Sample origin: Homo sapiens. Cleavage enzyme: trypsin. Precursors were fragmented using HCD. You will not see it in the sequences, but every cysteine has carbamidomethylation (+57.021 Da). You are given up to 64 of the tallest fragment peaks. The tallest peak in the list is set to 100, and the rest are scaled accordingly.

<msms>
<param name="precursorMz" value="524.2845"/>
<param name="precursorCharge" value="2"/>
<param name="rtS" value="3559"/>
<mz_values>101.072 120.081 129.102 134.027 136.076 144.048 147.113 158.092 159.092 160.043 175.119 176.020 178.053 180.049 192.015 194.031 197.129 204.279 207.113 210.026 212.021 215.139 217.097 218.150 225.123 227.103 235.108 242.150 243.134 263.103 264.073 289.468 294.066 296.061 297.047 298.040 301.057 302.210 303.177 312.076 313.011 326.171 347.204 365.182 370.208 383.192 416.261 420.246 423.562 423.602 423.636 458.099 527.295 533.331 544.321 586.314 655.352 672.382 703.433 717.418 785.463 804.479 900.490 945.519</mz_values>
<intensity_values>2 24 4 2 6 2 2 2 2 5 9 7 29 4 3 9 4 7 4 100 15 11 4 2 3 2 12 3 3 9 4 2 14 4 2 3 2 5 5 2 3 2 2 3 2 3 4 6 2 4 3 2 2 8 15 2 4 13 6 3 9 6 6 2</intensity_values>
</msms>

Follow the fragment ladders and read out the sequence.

The precursor appears at m/z 524.2845 with charge 2+; its neutral mass is 1046.554 Da.

y ions in order from the C-terminus, measured from water plus a proton (19.018):
y1 175.119: +156.101 = R
y2 303.177: +128.058 = Q
y3 416.261: +113.084 = L/I
y4 544.321: +128.060 = Q
y5 672.382: +128.061 = Q
y6 785.463: +113.081 = L/I
y7 900.490: +115.027 = D
Remainder from the last y ion to MH+: 147.07 = F

Spectrum assigned to FDLQQLQR (calc. 1046.551 Da). The ladders do not distinguish L from I.

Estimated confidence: 99%
Ions assigned: 101.072 -> Imm-Q | 120.081 -> Imm-F | 158.092 -> y1-NH3 | 175.119 -> y1 | 235.108 -> a2 | 263.103 -> b2 | 303.177 -> y2 | 370.208 -> int LQQ | 416.261 -> y3 | 527.295 -> y4-NH3 | 544.321 -> y4 | 655.352 -> y5-NH3 | 672.382 -> y5 | 785.463 -> y6 | 900.490 -> y7